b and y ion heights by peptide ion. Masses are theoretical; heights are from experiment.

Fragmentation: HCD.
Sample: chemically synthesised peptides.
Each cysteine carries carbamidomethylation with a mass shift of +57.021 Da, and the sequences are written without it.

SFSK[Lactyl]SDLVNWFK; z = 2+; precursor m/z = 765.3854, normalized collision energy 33
147.113 23 y1
235.108 41 b2
294.181 37 y2
322.140 6 b3
480.261 28 y3
522.256 2 b4
594.303 52 y4
693.372 22 y5
806.456 26 y6
921.483 25 y7
1008.515 100 y8
1208.631 17 y9
1295.663 39 y10

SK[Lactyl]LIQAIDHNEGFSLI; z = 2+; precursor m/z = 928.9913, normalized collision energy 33
132.102 3 y1
245.186 9 y2
288.155 100 b2
332.218 2 y3
401.239 79 b3
514.324 11 b4
596.820 1 b10++
642.382 1 b5
661.341 2 b11++
689.852 4 b12++
713.419 6 b6
826.503 2 b7
916.452 3 y8
941.530 1 b8
1031.479 4 y9
1078.589 3 b9
1144.563 2 y10
1192.632 5 b10
1215.600 6 y11
1321.675 5 b11
1343.659 3 y12
1378.696 10 b12
1456.743 5 y13
1525.765 5 b13
1569.827 3 y14
1612.797 3 b14

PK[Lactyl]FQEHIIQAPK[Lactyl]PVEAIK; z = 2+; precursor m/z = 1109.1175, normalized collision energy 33
147.113 31 y1
260.197 16 y2
298.176 90 b2
331.234 20 y3
445.245 17 b3
460.277 27 y4
573.303 17 b4
597.319 20 b9++
632.838 8 b10++
656.398 100 y6
702.346 33 b5
781.422 20 b12++
839.405 95 b6
952.489 74 b7
953.567 55 y8
1024.604 39 y9
1065.573 58 b8
1152.662 13 y10
1193.631 46 b9
1264.668 71 b10
1361.721 9 b11
1515.889 17 y13
1561.837 38 b12

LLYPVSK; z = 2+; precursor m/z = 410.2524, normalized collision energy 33
147.113 27 y1
227.175 29 b2
234.145 82 y2
333.213 10 y3
430.266 100 y4
593.329 66 y5
706.413 13 y6